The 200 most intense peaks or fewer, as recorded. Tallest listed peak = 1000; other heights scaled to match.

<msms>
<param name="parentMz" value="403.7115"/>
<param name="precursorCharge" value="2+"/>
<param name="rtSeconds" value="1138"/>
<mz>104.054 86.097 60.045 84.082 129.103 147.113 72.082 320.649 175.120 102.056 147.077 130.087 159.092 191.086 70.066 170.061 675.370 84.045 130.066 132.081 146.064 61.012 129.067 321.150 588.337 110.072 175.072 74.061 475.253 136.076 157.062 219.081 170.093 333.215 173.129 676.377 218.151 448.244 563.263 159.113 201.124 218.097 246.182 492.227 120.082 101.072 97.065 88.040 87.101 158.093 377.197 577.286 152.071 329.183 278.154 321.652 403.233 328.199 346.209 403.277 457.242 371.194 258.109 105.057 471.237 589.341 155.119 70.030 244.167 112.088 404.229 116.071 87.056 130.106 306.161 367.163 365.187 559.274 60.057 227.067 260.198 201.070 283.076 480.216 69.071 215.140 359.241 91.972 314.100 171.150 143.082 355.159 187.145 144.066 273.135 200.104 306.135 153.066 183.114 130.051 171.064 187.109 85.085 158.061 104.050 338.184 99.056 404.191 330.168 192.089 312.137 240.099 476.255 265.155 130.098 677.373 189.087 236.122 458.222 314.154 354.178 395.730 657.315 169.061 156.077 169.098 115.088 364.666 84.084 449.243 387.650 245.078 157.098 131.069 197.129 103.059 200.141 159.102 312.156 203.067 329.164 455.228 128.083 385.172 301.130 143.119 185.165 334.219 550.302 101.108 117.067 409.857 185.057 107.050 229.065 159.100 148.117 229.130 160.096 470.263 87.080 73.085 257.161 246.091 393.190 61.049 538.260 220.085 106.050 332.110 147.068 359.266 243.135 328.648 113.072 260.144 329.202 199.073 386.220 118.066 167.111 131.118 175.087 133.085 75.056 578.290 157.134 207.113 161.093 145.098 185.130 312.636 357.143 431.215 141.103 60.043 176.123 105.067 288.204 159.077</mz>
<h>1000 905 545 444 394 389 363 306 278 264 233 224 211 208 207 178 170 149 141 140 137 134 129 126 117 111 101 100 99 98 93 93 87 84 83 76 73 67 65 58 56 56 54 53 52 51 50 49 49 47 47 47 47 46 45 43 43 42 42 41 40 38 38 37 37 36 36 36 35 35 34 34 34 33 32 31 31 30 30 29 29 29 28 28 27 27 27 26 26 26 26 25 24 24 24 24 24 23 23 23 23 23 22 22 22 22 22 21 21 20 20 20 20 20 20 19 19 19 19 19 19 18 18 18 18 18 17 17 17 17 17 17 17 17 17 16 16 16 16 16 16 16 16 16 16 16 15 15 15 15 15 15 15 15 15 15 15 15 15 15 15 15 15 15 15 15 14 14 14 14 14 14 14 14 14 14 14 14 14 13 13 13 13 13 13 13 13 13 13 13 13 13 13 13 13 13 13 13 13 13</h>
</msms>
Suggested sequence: MSLEQAK
Probability: 0.99
Modified residues: none; Calculated monoisotopic mass: 805.4004 Da; Precursor error: +10.0 ppm; Matched intensity: 47%; Bonds covered: 6 of 6; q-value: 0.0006; Protein match: mRNA cap guanine-N(7) methyltransferase (RNMT, O43148); Position in protein: 13-19; Protein's organism: Homo sapiens; Neutral mass: 805.408 Da; Order not shown by the fragments: none
Identified fragments: 147.113: y1 | 218.151: y2 | 346.209: y3 | 475.253: y4 | 588.337: y5 | 675.370: y6 | 219.081: b2 | 129.103: y1-H2O | 130.087: y1-NH3 | 200.141: y2-H2O | 201.124: y2-NH3 | 328.199: y3-H2O | 329.183: y3-NH3 | 457.242: y4-H2O | 458.222: y4-NH3 | 201.070: b2-H2O | 314.154: b3-H2O | 191.086: a2 | 312.156: int. SLE-H2O | 330.168: int. SLE | 371.194: int. LEQ | 60.045: imm S | 84.045: imm E-H2O | 84.082: imm K-NH3 | 86.097: imm L/I | 101.072: imm Q | 101.108: imm K | 102.056: imm E | 104.054: imm M | 61.049: imm S M+1 | 85.085: imm K-NH3 M+1 | 87.101: imm L/I M+1 | 103.059: imm E M+1 | 105.057: imm M M+1 | 148.117: y1 M+1 | 192.089: a2 M+1 | 220.085: b2 M+1 | 476.255: y4 M+1 | 589.341: y5 M+1 | 676.377: y6 M+1

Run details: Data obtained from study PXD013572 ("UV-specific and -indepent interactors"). This one is from Homo sapiens. Recorded for this sample: strain: U2OS Flp-In/T-REx; material: cells, chromatin-enriched fraction; treatment: UV-C irradiation; dose: 20 J/m2; time: 1 h after UV; medium: DMEM with 10% fetal bovine serum. Enzymatic digestion was performed using trypsin. For these measurements the instrument was Q Exactive and fragmentation was done by HCD.